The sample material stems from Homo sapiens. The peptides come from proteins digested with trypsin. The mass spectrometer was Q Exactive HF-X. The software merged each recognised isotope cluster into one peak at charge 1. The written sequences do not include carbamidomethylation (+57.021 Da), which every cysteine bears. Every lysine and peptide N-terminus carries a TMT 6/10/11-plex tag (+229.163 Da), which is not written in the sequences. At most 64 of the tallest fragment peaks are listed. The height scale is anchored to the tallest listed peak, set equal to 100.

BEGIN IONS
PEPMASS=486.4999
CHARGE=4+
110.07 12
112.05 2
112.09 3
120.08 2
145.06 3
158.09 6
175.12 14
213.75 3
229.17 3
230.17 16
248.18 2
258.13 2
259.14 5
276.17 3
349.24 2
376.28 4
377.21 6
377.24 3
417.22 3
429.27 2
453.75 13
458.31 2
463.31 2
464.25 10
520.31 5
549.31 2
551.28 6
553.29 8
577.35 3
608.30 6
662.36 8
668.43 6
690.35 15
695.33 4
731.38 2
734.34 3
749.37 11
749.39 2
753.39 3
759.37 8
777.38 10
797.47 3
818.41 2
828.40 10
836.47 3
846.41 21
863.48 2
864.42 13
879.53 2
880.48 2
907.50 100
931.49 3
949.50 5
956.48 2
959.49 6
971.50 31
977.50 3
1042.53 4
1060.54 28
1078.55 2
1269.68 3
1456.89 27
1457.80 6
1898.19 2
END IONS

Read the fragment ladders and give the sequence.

At charge 4+, a precursor m/z of 486.4999 gives a neutral mass of 1941.970 Da.

y ions: C-terminus first, starting mass water plus a proton (19.018):
y1 175.12: +156.10 = R
y2 276.17: +101.05 = T
y3 377.21: +101.04 = T
y4 464.25: +87.04 = S
y5 551.28: +87.03 = S
y6 608.30: +57.02 = G
y7 695.33: +87.03 = S
From the last y ion to the whole peptide (MH+): 1247.65 = a gap (residues unknown)

b series, N-terminal residue first, counted from a proton (1.007):
b? 553.29: +552.28 = a gap (could be H + W, after taking off the terminal +229.16, in either order)
b? 690.35: +137.06 = H
b? 777.38: +87.03 = S
b? 864.42: +87.04 = S
b? 977.50: +113.08 = L/I
b? 1078.55: +101.05 = T

Between the cleavages of b 1078.55 and y 695.33, by the precursor mass: 170.11 = a gap (could be A + V, or G + L/I, in either order)

These steps get as far as [gap 552.28]HSSLT[gap 170.11]SGSSTTR, leaving the gaps open. Any L could be I.

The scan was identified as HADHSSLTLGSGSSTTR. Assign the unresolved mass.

The gap of 552.28 is (tmt)-HAD, calculated 552.286.
The gap of 170.11 is LG, calculated 170.106.
Whole peptide: calculated 1941.971 Da, measured 1941.970.

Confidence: high, 99%
Ion assignments: [(110.07, "H immonium"), (112.09, "R-NH3 immonium"), (158.09, "y1-NH3"), (175.12, "y1"), (230.17, "cleaved tag"), (259.14, "y2-NH3"), (276.17, "y2"), (377.21, "y3"), (464.25, "y4"), (551.28, "y5"), (553.29, "b3"), (608.30, "y6"), (662.36, "a4"), (690.35, "b4"), (695.33, "y7"), (734.34, "y8-H2O"), (749.39, "a5"), (759.37, "b5-H2O"), (777.38, "b5"), (846.41, "b6-H2O"), (864.42, "b6"), (949.50, "a7"), (959.49, "b7-H2O"), (977.50, "b7"), (1060.54, "b8-H2O"), (1078.55, "b8")]